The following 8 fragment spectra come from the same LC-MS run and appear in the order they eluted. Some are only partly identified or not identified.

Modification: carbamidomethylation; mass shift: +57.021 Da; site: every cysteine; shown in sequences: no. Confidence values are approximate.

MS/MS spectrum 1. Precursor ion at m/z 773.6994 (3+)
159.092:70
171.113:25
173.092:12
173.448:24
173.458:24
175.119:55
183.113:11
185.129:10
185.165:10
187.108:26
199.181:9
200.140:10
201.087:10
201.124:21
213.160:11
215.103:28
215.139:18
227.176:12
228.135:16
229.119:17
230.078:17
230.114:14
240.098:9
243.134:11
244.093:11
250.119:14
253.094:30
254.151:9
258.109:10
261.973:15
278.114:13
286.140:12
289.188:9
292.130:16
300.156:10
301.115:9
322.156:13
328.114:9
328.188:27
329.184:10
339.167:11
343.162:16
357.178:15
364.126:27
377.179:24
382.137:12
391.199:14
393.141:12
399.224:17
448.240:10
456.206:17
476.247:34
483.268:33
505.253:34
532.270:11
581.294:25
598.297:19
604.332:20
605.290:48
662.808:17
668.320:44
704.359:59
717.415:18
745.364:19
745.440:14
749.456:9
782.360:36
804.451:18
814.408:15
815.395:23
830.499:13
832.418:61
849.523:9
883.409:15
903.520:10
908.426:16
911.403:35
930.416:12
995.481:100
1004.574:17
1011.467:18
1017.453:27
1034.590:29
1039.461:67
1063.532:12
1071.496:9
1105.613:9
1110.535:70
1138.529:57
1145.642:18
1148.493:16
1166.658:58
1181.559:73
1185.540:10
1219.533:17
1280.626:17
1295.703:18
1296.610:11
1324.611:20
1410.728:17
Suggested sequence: RSNFYNEQVWYQVEVSDR
Confidence in the match: very high
Bond coverage: 13 of 17
Protein: Lipoprotein (HMPREF0397_1998, D5RFL3)
Interpreted peaks:
m/z 175.119: y1
m/z 377.179: y3
m/z 476.247: y4
m/z 605.290: y5
m/z 704.359: y6
m/z 832.418: y7
m/z 995.481: y8
m/z 1181.559: y9
m/z 1280.626: y10
m/z 505.253: b4
m/z 668.320: b5
m/z 782.360: b6
m/z 911.403: b7
m/z 456.206: b7²⁺
m/z 1039.461: b8
m/z 1138.529: b9
m/z 1324.611: b10
m/z 662.808: b10²⁺
m/z 230.114: y4-NH3²⁺
m/z 814.408: y7-H2O
m/z 815.395: y7-NH3
m/z 883.409: a7
m/z 1011.467: a8
m/z 1110.535: a9
m/z 1296.610: a10
m/z 187.108: VS internal
m/z 200.140: QV-CO internal
m/z 201.124: VE-CO internal
m/z 228.135: QV internal
m/z 229.119: VE internal
m/z 240.098: EQ-H2O internal
m/z 244.093: NE internal
m/z 250.119: YN-CO internal
m/z 258.109: EQ internal
m/z 278.114: YN internal
m/z 292.130: YQ internal
m/z 339.167: EQV-H2O internal
m/z 357.178: EQV internal
m/z 391.199: YQV internal
m/z 159.092: Imm-W
Apparently also in the isolation window: DVIAMSFDSPYSSK (2+, m/z 773.86): b2 215.103, b3 328.188, b4 399.224, y5 581.294, y8 930.416, y9 1017.453, y10 1148.493, y11 1219.533

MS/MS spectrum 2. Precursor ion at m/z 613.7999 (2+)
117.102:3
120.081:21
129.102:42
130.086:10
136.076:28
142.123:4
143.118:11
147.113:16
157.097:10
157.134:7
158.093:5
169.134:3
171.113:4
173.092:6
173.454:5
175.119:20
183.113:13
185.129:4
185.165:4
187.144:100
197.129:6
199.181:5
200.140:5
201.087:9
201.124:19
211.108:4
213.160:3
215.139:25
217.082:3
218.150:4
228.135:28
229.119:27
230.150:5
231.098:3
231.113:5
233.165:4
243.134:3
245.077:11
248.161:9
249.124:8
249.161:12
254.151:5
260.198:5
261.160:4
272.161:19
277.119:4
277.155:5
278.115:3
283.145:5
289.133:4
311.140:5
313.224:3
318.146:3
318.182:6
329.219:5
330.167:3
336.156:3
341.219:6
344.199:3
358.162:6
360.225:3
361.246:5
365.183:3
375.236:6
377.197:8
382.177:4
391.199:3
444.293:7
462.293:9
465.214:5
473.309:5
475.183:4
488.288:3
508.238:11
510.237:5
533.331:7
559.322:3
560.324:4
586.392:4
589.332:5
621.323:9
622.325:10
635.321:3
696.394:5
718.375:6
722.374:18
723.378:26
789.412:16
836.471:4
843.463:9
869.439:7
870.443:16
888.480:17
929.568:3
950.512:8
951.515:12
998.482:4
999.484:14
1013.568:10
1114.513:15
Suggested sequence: IDEFTLMAMR
Confidence in the match: very high
Bond coverage: 7 of 9
Protein: Chaperone protein HtpG (htpG, Q8RGH4)
Interpreted peaks:
m/z 175.119: y1
m/z 377.197: y3
m/z 508.238: y4
m/z 621.323: y5
m/z 722.374: y6
m/z 869.439: y7
m/z 998.482: y8
m/z 229.119: b2
m/z 358.162: b3
m/z 158.093: y1-NH3
m/z 289.133: y2-NH3
m/z 211.108: b2-H2O
m/z 201.124: a2
m/z 330.167: a3
m/z 120.081: Imm-F

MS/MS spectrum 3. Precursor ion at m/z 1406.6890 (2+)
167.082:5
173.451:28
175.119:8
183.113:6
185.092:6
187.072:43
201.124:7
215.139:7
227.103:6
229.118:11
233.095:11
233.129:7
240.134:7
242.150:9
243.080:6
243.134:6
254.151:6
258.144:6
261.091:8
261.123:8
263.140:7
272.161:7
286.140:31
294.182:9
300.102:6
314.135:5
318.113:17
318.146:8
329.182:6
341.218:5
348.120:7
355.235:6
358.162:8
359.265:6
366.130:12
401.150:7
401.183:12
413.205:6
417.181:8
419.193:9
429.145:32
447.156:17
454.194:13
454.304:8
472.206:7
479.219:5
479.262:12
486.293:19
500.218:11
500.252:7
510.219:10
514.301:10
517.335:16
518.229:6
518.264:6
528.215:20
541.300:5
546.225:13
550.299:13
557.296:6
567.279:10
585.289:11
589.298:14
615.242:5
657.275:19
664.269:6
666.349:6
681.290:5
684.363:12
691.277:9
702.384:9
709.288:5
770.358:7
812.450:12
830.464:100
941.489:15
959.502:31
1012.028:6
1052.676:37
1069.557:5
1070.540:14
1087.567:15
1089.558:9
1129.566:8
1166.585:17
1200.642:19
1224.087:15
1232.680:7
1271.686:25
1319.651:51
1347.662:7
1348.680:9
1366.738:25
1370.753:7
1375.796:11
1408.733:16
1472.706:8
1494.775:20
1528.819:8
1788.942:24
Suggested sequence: EMGEVYSDLPYGTVALQEPSEGTIVK
Confidence in the match: very high
Bond coverage: 15 of 25
Protein: PASTA domain protein (HMPREF0397_0327, D5RAU2)
Interpreted peaks:
m/z 359.265: y3
m/z 517.335: y5
m/z 830.464: y8
m/z 959.502: y9
m/z 1087.567: y10
m/z 1200.642: y11
m/z 1271.686: y12
m/z 1370.753: y13
m/z 1528.819: y15
m/z 1788.942: y17
m/z 261.091: b2
m/z 318.113: b3
m/z 447.156: b4
m/z 546.225: b5
m/z 709.288: b6
m/z 812.450: y8-H2O
m/z 941.489: y9-H2O
m/z 1069.557: y10-H2O
m/z 1070.540: y10-NH3
m/z 243.080: b2-H2O
m/z 300.102: b3-H2O
m/z 429.145: b4-H2O
m/z 528.215: b5-H2O
m/z 691.277: b6-H2O
m/z 233.095: a2
m/z 518.229: a5
m/z 681.290: a6
m/z 240.134: GTV-H2O internal
m/z 254.151: TVA-H2O internal
m/z 258.144: GTV internal
m/z 272.161: TVA internal
m/z 286.140: GEV internal
m/z 314.135: EPS internal
m/z 318.146: PYG internal
m/z 329.182: GTVA internal
m/z 348.120: YSD-H2O internal
m/z 366.130: YSD internal
m/z 413.205: SDLP internal
m/z 417.181: MGEV internal
m/z 419.193: PYGT internal
m/z 472.206: PSEGT internal
m/z 479.219: EVYS internal
m/z 518.264: PYGTV internal
m/z 585.289: PSEGTI internal
m/z 589.298: PYGTVA internal

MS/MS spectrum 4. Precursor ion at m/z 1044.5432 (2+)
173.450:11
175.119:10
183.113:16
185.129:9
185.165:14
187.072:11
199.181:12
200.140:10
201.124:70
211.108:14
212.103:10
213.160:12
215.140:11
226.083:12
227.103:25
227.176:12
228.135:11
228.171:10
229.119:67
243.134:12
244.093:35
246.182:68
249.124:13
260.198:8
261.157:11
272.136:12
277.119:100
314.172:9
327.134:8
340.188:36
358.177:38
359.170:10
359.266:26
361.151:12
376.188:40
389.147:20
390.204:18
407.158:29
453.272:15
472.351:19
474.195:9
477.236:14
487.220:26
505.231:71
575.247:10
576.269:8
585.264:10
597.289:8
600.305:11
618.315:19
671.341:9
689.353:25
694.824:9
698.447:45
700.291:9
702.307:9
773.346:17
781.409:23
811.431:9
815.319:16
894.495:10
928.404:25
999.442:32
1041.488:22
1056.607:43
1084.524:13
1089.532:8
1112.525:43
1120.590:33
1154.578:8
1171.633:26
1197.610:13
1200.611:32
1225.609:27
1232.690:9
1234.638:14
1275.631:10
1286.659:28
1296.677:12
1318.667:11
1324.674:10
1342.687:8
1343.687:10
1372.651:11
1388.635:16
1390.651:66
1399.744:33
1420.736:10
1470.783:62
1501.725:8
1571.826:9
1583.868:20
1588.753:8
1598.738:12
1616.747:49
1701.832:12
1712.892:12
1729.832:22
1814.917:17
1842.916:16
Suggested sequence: EVFEIALDDSRDPEIIVK
Confidence in the match: very high
Bond coverage: 13 of 17
Protein: Aspartyl/glutamyl-tRNA(Asn/Gln) amidotransferase subunit B (gatB, Q8R680)
Interpreted peaks:
m/z 246.182: y2
m/z 359.266: y3
m/z 472.351: y4
m/z 698.447: y6
m/z 1056.607: y9
m/z 1171.633: y10
m/z 1286.659: y11
m/z 1399.744: y12
m/z 1470.783: y13
m/z 1583.868: y14
m/z 229.119: b2
m/z 376.188: b3
m/z 505.231: b4
m/z 618.315: b5
m/z 689.353: b6
m/z 1275.631: b11
m/z 1390.651: b12
m/z 1616.747: b14
m/z 1729.832: b15
m/z 1842.916: b16
m/z 228.171: y2-H2O
m/z 211.108: b2-H2O
m/z 358.177: b3-H2O
m/z 487.220: b4-H2O
m/z 600.305: b5-H2O
m/z 671.341: b6-H2O
m/z 1372.651: b12-H2O
m/z 1598.738: b14-H2O
m/z 201.124: a2
m/z 477.236: a4
m/z 1588.753: a14
m/z 1701.832: a15
m/z 1814.917: a16
m/z 185.129: IA internal
m/z 185.165: IV-CO internal
m/z 199.181: II-CO internal
m/z 213.160: IV internal
m/z 215.140: EI-CO internal
m/z 227.103: PE internal
m/z 227.176: II internal
m/z 243.134: EI internal
m/z 249.124: FE-CO internal
m/z 272.136: RD internal
m/z 277.119: FE internal
m/z 314.172: EIA internal
m/z 340.188: PEI internal
m/z 359.170: DSR internal
m/z 390.204: FEI internal
m/z 453.272: PEII internal
m/z 474.195: DDSR internal

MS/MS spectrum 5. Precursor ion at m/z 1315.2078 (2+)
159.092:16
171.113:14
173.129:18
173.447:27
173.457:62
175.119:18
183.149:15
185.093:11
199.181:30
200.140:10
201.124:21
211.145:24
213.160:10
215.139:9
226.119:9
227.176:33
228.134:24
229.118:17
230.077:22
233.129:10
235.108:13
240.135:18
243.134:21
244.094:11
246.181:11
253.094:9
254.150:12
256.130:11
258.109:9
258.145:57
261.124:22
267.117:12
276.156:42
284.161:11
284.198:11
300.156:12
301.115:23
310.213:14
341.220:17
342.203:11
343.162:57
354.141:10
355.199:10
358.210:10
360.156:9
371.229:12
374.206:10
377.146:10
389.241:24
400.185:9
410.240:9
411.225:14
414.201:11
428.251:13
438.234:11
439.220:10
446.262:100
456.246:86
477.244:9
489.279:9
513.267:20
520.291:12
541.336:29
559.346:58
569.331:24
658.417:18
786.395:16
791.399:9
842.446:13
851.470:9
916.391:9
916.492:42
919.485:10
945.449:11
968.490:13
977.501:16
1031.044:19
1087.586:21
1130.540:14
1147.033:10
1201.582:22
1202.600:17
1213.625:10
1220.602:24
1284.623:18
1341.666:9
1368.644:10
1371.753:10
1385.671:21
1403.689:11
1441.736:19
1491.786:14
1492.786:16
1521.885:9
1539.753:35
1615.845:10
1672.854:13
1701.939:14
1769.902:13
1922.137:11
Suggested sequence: LLNDLPFDERVEGTVATTVIGIEK
Confidence in the match: very high
Bond coverage: 13 of 23
Protein: Dihydropteroate synthase (folP, D5RF44)
Interpreted peaks:
m/z 276.156: y2
m/z 389.241: y3
m/z 446.262: y4
m/z 559.346: y5
m/z 658.417: y6
m/z 1701.939: y16
m/z 851.470: y16²⁺
m/z 1031.044: y19²⁺
m/z 1087.586: y20²⁺
m/z 227.176: b2
m/z 341.220: b3
m/z 456.246: b4
m/z 569.331: b5
m/z 1213.625: b10
m/z 1441.736: b12
m/z 1769.902: b16
m/z 258.145: y2-H2O
m/z 371.229: y3-H2O
m/z 428.251: y4-H2O
m/z 541.336: y5-H2O
m/z 438.234: b4-H2O
m/z 439.220: b4-NH3
m/z 791.399: b14-H2O²⁺
m/z 977.501: b18-H2O²⁺
m/z 199.181: a2
m/z 284.198: IGI internal
m/z 300.156: GIE internal
m/z 343.162: LND internal
m/z 358.210: LPF internal
m/z 360.156: PFD internal

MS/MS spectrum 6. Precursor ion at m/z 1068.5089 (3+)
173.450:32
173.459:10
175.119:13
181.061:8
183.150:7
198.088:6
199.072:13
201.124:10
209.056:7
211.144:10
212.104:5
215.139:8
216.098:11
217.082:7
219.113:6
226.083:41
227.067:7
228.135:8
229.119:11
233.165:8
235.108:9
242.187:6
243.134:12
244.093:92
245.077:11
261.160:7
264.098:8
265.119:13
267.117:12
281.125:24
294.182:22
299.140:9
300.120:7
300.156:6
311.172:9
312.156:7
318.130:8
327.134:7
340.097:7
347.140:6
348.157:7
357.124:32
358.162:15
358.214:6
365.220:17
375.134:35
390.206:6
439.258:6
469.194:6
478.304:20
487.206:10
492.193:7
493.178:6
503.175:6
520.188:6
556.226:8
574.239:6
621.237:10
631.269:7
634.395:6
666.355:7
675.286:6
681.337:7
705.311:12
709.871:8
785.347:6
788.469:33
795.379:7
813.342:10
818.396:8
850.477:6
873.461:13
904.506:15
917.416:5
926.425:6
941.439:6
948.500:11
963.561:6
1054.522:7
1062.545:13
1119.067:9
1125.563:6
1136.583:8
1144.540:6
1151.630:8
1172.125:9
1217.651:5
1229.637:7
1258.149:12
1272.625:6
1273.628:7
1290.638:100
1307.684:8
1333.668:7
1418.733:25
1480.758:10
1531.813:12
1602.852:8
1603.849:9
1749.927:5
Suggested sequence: ENMYTSEIDELEFAIKPMNCPGGVLAFK
Confidence in the match: very high
Bond coverage: 15 of 27
Protein: Threonine--tRNA ligase (thrS, Q8RFS6)
Interpreted peaks:
m/z 294.182: y2
m/z 365.220: y3
m/z 478.304: y4
m/z 634.395: y6
m/z 788.469: y8
m/z 948.500: y9
m/z 1062.545: y10
m/z 1290.638: y12
m/z 1418.733: y13
m/z 709.871: y13²⁺
m/z 1531.813: y14
m/z 1602.852: y15
m/z 1749.927: y16
m/z 1333.668: y24²⁺
m/z 244.093: b2
m/z 375.134: b3
m/z 226.083: b2-H2O
m/z 227.067: b2-NH3
m/z 357.124: b3-H2O
m/z 520.188: b4-H2O
m/z 621.237: b5-H2O
m/z 216.098: a2
m/z 347.140: a3
m/z 199.072: SE-H2O internal
m/z 201.124: ID-CO internal
m/z 212.104: PGG internal
m/z 215.139: EI-CO internal
m/z 217.082: SE internal
m/z 219.113: FA internal
m/z 229.119: ID internal
m/z 242.187: IK internal
m/z 243.134: EI internal
m/z 245.077: DE internal
m/z 265.119: YT internal
m/z 300.120: TSE-H2O internal
m/z 311.172: PGGV internal
m/z 318.130: TSE internal
m/z 348.157: EFA internal
m/z 358.162: EID internal
m/z 390.206: LEF internal
m/z 487.206: EIDE internal
m/z 503.175: PMNC internal
m/z 1603.849: y15 isotope

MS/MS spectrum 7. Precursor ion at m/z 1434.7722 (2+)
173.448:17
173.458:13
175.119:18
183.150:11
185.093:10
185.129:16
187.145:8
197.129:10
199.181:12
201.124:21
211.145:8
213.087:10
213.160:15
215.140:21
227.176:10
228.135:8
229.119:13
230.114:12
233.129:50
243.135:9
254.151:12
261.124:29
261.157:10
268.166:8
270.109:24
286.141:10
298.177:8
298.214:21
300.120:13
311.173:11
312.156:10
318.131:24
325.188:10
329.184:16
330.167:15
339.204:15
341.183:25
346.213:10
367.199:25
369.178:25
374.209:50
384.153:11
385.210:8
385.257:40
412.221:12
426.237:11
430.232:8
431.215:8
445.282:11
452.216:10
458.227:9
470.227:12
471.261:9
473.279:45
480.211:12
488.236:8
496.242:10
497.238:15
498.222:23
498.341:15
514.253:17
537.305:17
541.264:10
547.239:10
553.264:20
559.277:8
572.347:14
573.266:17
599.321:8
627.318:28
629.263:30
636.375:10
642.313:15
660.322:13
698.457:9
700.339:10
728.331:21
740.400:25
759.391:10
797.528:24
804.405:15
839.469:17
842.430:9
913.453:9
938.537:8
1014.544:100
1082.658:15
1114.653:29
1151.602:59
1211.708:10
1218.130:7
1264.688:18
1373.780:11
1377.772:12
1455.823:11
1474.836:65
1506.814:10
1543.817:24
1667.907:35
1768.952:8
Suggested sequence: IAILTDSASDLTPDMIEGLDVTVIPIR
Confidence in the match: low
Other candidates: IAILTDSASDITPDMIEGLDVTVIPIR (low)
I/L variants: identical fragment masses.
Interpreted peaks, taking the likeliest candidate:
m/z 175.119: y1
m/z 385.257: y3
m/z 498.341: y4
m/z 698.457: y6
m/z 797.528: y7
m/z 1082.658: y10
m/z 1211.708: y11
m/z 1455.823: y13
m/z 1667.907: y15
m/z 1768.952: y16
m/z 185.129: b2
m/z 298.214: b3

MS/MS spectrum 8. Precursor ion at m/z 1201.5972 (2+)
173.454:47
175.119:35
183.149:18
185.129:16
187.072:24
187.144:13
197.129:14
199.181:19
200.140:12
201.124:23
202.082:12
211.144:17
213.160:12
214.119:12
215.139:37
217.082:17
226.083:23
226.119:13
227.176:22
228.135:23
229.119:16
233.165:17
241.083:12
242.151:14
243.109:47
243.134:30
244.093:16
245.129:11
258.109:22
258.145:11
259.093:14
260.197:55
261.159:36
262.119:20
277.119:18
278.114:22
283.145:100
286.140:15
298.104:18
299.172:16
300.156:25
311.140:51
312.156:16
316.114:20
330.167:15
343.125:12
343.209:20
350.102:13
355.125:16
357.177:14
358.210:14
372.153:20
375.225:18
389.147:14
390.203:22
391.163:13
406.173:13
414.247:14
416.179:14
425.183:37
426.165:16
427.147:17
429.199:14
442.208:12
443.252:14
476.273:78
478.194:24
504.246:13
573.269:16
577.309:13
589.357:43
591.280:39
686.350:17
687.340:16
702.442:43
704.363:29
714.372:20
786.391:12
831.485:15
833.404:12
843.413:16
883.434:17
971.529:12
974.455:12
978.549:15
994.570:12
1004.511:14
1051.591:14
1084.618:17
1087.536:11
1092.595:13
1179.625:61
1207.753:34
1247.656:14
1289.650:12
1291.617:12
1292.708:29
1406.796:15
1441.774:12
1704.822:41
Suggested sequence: FYNQEGEEIISNFELITDIK
Confidence in the match: very high
Bond coverage: 12 of 19
Protein: MORN repeat protein (HMPREF0397_0397, D5RB12)
Interpreted peaks:
m/z 260.197: y2
m/z 375.225: y3
m/z 476.273: y4
m/z 589.357: y5
m/z 702.442: y6
m/z 831.485: y7
m/z 978.549: y8
m/z 1092.595: y9
m/z 1179.625: y10
m/z 1292.708: y11
m/z 311.140: b2
m/z 425.183: b3
m/z 283.145: a2
m/z 298.104: EGE-H2O internal
m/z 312.156: ITD-H2O internal
m/z 316.114: EGE internal
m/z 330.167: ITD internal
m/z 372.153: NQE internal
m/z 390.203: FEL internal
m/z 391.163: NFE internal
m/z 406.173: YNQ internal
m/z 429.199: GEEI internal
m/z 443.252: EIIS internal
m/z 478.194: SNFE internal
m/z 504.246: NFEL internal

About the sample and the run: The sample is from Fusobacterium nucleatum subsp. nucleatum ATCC 23726. Sample details: strain: ATCC 23726; material: cells; genome: NZ_CP028109.1. The peptides come from proteins digested with trypsin. Acquisition details: instrument Orbitrap Fusion, fragmentation HCD.